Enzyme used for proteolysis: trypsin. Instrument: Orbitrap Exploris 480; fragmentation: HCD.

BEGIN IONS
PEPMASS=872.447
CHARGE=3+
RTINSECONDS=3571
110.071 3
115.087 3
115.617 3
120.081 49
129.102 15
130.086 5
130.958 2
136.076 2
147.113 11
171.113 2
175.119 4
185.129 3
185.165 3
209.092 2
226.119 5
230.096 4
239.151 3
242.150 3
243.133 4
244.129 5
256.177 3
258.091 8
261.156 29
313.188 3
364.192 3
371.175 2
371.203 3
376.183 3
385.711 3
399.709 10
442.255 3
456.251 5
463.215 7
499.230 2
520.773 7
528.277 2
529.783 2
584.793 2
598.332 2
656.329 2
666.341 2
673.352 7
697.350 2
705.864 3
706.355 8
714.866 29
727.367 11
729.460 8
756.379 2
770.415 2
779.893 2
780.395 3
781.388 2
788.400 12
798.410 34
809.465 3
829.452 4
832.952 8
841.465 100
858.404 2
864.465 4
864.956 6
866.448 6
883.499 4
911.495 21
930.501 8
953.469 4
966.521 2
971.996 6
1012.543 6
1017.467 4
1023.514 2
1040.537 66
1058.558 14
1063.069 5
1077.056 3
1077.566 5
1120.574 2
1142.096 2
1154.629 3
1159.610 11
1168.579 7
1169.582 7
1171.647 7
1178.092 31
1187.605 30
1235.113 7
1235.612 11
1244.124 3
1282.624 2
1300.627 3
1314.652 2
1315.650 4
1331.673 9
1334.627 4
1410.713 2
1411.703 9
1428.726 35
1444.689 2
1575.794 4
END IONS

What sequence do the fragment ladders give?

For the precursor at m/z 872.447 in charge state 3+, the neutral mass is 2614.319 Da.

y-ion series, C-terminus onward, starting at 19.018 (water plus a proton):
y1 147.113: +128.095 = K
y2 261.156: +114.043 = N
y3 376.183: +115.027 = D
y4 463.215: +87.032 = S
y6 673.352: +210.137 = a gap that could be L/I + P
y7 829.452: +156.100 = R
y8 930.501: +101.049 = T
y9 1058.558: +128.057 = Q
y10 1171.647: +113.089 = L/I
y11 1331.673: +160.026 = C(+57.02)
y12 1428.726: +97.053 = P
y13 1575.794: +147.068 = F
Interval from the last y ion to the full peptide (MH+): 1039.53 = an unassigned stretch

The b series goes from the N-terminus, and its starting value is a proton (1.007):
b2 256.177: +255.170 = a gap that could be R + V
b3 371.203: +115.026 = D
b(n) 598.332: +227.129 = a gap that could be A + R, or L/I + N, or Q + V
b(n) 727.367: +129.035 = E
b(n) 798.410: +71.043 = A
b(n) 911.495: +113.085 = L/I
b(n) 1040.537: +129.042 = E
b(n) 1187.605: +147.068 = F
b(n) 1444.689: +257.084 = a gap that could be C(+57.02) + P, or E + Q

These steps get as far as {255.170}D{227.129}EALEFPC(cam)LQTR{210.137}SDNK, leaving the gaps open. Each L may be isoleucine.

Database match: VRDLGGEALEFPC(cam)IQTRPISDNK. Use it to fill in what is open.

VR weighs 255.170, for the gap of 255.170.
LGG weighs 227.127, for the gap of 227.129.
PI weighs 210.137, for the gap of 210.137.
Total: 2614.317 Da calculated, 2614.319 Da from the precursor.

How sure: 0.99
Fragment assignments: b2-NH3++ at 120.081, y1-H2O at 129.102, y1-NH3 at 130.086, y1 at 147.113, LG internal at 171.113, AL internal at 185.129, PC(cam)-CO internal at 230.096, b2-NH3 at 239.151, IQ internal at 242.150, LE internal at 243.133, y2-NH3 at 244.129, b2 at 256.177, PC(cam) internal at 258.091, y2 at 261.156, b7++ at 364.192, PC(cam)I internal at 371.175, b3 at 371.203, y3 at 376.183, b8++ at 399.709, b9++ at 456.251, y4 at 463.215, PC(cam)IQ internal at 499.230, b10++ at 520.773, y9++ at 529.783, b6 at 598.332, y6-NH3 at 656.329, y11++ at 666.341, y6 at 673.352, y12-H2O++ at 705.864, y12-NH3++ at 706.355, y12++ at 714.866, b7 at 727.367, PC(cam)IQTR internal at 756.379, a8 at 770.415, y13-NH3++ at 779.893, b8-H2O at 780.395, b8-NH3 at 781.388, y13++ at 788.400, b8 at 798.410, y7 at 829.452, precursor-H2O+++ at 866.448, a9 at 883.499, b9 at 911.495, y8 at 930.501, b17++ at 971.996, a10 at 1012.543, b10-NH3 at 1023.514, b10 at 1040.537, y9 at 1058.558, b19++ at 1077.056, b19++ isotope at 1077.566, b20++ at 1120.574, a11 at 1159.610, y10 at 1171.647, b21++ at 1178.092, b11 at 1187.605, b22++ at 1235.113, b22++ isotope at 1235.612, y11-NH3 at 1314.652, y11 at 1331.673, y12-H2O at 1410.713, y12-NH3 at 1411.703, y12 at 1428.726, b13 at 1444.689, y13 at 1575.794